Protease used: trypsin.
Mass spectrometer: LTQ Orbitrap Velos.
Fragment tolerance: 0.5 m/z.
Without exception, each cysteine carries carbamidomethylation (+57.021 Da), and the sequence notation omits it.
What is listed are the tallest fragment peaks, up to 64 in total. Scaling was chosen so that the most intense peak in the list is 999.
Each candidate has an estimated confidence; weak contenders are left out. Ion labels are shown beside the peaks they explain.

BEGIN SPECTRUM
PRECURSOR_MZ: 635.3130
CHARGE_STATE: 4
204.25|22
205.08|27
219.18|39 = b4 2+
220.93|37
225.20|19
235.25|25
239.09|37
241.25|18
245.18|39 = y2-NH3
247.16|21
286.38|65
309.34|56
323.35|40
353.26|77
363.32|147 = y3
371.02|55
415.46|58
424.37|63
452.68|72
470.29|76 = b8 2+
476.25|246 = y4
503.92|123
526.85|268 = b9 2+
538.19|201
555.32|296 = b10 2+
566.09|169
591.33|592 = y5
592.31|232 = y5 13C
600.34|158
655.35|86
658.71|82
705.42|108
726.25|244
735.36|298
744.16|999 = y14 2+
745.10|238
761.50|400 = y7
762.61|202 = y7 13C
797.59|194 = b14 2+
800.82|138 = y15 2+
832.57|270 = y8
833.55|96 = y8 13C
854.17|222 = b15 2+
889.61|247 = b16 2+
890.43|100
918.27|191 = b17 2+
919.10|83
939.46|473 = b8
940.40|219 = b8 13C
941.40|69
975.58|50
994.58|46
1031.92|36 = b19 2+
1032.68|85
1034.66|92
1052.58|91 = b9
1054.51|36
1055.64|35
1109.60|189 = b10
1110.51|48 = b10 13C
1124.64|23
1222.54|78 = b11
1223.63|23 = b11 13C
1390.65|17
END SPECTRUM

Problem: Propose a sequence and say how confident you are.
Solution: (+42.01)-SHVAEEDELGLDQQLAGLDLTSR, probability 0.99

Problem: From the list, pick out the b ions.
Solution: b4, b8, b9, b10, b11, b14, b15, b16, b17 and b19.

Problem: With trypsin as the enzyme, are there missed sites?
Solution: The peptide contains none.